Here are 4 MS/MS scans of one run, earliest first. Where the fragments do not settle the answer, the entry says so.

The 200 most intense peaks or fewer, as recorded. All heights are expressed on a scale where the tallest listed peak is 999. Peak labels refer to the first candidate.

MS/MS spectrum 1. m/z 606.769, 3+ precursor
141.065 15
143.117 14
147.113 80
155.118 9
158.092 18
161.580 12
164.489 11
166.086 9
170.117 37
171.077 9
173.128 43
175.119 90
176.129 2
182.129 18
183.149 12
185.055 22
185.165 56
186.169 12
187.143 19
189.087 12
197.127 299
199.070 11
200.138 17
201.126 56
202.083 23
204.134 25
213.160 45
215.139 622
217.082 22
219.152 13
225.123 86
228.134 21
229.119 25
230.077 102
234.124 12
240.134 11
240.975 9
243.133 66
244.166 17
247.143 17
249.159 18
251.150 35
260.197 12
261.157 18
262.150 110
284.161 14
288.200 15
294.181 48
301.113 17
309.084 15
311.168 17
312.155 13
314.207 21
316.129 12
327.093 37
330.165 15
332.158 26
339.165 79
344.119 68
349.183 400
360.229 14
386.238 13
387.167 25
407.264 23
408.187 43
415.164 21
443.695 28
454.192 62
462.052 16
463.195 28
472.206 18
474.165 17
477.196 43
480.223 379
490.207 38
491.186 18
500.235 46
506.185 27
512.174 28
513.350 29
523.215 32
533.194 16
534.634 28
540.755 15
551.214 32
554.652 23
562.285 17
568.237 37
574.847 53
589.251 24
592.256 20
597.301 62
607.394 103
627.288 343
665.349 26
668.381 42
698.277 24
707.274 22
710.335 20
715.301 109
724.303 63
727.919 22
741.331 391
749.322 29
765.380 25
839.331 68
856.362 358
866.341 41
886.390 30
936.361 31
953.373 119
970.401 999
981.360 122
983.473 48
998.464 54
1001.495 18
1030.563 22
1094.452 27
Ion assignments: no ion series assigned
Rank 1: no peptide assigned
Observed mass: 1817.285 Da
Part of the spectrum fits: EINDNFMSSR, charge 2, m/z 606.77; its peaks: y1 = 175.119; b2 = 243.133; y2 = 262.150; y3 = 349.183; b4 = 472.206; y4 = 480.223; y5 = 627.288; y6 = 741.331; y7 = 856.362; y8 = 970.401

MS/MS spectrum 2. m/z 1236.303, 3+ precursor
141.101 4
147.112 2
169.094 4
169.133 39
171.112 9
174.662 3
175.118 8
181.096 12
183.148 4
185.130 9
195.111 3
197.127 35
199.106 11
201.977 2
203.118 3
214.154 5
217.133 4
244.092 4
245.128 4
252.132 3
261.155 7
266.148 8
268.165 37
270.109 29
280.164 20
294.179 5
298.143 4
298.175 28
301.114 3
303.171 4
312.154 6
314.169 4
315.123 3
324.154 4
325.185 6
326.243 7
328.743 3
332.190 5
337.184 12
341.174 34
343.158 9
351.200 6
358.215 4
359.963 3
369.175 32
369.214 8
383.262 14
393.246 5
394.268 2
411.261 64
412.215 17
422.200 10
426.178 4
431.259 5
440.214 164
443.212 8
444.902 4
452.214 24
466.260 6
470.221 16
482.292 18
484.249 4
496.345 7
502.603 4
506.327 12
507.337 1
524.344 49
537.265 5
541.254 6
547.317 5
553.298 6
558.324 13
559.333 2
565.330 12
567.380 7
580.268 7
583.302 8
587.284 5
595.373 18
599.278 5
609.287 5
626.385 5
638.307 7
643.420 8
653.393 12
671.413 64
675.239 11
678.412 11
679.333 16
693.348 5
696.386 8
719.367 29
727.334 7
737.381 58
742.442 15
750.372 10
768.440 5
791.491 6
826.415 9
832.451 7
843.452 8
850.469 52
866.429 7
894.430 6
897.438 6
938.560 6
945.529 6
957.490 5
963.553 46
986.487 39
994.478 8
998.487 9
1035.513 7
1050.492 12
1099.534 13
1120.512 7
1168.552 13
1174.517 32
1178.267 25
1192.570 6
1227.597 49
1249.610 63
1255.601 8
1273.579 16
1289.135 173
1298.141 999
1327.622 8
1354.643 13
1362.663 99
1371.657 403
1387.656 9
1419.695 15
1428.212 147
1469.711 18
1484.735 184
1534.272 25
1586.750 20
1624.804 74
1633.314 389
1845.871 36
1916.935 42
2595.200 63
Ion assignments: no ion series assigned
Rank 1: unidentified
Observed mass: 3705.887 Da

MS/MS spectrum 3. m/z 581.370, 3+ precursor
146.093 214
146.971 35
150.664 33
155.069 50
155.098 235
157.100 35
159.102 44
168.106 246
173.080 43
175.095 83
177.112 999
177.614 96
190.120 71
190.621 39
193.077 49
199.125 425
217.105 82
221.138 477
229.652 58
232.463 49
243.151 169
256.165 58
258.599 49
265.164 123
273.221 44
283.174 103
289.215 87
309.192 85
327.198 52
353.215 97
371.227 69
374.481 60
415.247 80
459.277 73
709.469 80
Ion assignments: no ion series assigned
Rank 1: no reliable match
Observed mass: 1741.088 Da

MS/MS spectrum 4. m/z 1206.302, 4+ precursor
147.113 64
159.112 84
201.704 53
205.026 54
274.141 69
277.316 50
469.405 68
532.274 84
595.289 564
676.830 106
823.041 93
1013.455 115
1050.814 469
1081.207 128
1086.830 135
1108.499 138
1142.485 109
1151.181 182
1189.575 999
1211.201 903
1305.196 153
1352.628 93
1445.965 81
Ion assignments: no ion series assigned
Rank 1: no confident match
Observed mass: 4821.179 Da

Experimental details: The analysed material came from Arabidopsis thaliana. The sample: material: cell suspension culture; extract: GSrhino affinity purification, on-bead digest. Digestion: trypsin. Mass spectrometer used: Q Exactive.